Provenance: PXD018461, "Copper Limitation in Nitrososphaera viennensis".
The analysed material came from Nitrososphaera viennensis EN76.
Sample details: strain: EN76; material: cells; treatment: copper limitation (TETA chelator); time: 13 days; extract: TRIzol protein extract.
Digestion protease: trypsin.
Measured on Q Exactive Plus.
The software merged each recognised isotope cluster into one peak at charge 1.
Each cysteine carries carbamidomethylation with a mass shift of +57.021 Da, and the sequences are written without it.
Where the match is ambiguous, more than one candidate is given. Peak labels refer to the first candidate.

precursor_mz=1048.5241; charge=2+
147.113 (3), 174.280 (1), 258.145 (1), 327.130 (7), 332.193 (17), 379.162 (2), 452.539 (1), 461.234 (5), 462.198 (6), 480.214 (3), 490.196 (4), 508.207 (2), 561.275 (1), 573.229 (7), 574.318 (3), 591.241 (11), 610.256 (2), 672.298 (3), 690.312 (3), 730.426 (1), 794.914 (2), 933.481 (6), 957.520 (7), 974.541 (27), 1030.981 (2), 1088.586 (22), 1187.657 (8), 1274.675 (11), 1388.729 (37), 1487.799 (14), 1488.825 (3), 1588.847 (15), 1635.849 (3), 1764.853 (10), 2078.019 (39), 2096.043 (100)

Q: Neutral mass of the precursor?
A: 2095.034 Da, from (m/z − 1.00728) × 2.

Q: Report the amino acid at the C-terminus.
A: Lysine (K).

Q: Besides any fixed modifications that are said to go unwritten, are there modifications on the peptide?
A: The answer is no.

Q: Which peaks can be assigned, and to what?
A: 147.113: y1; 258.145: y2-NH3; 327.130: b4-H2O; 332.193: y3; 379.162: int. TGGY; 461.234: y4; 490.196: b5-H2O; 508.207: b5; 574.318: y5; 591.241: b6-H2O; 690.312: b7-H2O; 730.426: y6; 933.481: y17^2; 957.520: y8-NH3; 974.541: y8; 1088.586: y9; 1187.657: y10; 1274.675: y11; 1388.729: y12; 1487.799: y13; 1588.847: y14; 1764.853: b16; 2096.043: p

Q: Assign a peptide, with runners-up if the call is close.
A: ETGGYTVNSVNPFRIEGQK (high, 99%)

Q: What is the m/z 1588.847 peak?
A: The peak at m/z 1588.847 belongs to y14, i.e. the last 14 residues (TVNSVNPFRIEGQK), charge 1+.

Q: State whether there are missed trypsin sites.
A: Yes: after R14 (1 in all).

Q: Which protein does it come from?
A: Threonine synthase (thrC1, A0A060HD60), residues 223 to 241.

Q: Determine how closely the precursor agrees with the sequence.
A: m/z (calc) = 1048.5240; error = +0.1 ppm.